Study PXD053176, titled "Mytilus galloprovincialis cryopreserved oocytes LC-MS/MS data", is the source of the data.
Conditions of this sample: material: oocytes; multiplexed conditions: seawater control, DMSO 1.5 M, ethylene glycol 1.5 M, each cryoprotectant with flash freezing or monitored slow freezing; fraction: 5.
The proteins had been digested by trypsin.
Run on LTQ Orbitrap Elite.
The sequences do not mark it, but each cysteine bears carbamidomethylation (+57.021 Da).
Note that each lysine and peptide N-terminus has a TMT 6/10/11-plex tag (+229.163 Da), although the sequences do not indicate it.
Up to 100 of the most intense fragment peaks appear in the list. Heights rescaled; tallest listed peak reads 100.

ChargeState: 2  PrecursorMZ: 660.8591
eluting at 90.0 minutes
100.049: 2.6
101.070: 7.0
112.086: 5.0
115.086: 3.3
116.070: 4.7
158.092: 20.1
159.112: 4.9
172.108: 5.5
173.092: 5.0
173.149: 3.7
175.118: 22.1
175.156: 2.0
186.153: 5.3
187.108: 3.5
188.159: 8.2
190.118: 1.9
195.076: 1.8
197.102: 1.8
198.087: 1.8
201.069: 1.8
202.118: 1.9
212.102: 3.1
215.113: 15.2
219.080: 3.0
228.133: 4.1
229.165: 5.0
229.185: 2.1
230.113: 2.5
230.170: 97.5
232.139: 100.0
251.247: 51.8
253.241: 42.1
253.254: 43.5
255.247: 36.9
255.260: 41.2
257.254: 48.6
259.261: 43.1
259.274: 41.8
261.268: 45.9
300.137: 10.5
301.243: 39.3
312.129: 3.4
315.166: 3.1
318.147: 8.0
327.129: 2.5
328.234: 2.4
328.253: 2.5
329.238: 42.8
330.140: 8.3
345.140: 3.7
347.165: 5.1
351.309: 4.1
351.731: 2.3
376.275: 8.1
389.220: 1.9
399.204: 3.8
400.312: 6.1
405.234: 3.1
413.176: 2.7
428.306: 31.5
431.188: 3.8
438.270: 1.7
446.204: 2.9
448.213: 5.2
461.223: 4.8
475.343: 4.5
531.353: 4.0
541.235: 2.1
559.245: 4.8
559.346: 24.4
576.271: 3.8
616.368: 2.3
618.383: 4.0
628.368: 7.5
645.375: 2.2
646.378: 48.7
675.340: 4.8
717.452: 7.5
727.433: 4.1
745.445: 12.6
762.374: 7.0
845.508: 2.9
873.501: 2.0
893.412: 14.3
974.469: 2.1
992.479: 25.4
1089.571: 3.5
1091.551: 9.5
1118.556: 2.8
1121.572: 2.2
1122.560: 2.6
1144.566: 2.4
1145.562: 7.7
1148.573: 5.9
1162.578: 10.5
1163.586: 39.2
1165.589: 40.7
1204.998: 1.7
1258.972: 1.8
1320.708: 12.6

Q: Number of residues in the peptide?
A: Length: 10 residues.

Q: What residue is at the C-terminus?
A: Arginine (R)

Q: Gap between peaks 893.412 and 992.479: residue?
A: gap=99.067; residue=valine (V); residue mass=99.068

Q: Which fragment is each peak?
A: 175.118 is y1; 232.139 is y2; 347.165 is y3; 448.213 is y4; 576.271 is y5; 675.340 is y6; 762.374 is y7; 893.412 is y8; 992.479 is y9; 329.238 is b1; 428.306 is b2; 559.346 is b3; 646.378 is b4; 745.445 is b5; 873.501 is b6; 1089.571 is b8; 158.092 is y1-NH3; 215.113 is y2-NH3; 330.140 is y3-NH3; 431.188 is y4-NH3; 559.245 is y5-NH3; 974.469 is y9-H2O; 628.368 is b4-H2O; 727.433 is b5-H2O; 301.243 is a1; 400.312 is a2; 531.353 is a3; 618.383 is a4; 717.452 is a5; 845.508 is a6; 1320.708 is precursor; 300.137 is int VMS-H2O; 315.166 is int SVQ; 318.147 is int VMS; 327.129 is int QTD-H2O; 345.140 is int QTD; 446.204 is int MSVQ; 101.070 is Imm-Q; 112.086 is Imm-R-NH3; 230.170 is tag ion

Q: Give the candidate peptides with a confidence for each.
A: VVMSVQTDGR - 0.99

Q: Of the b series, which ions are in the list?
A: b1, b2, b3, b4, b5, b6 and b8.

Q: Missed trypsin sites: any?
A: No site was missed.

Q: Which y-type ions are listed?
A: y1, y2, y3, y4, y5, y6, y7, y8 and y9.

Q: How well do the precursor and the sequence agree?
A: A theoretical m/z of 660.8608 puts the error at -2.6 ppm.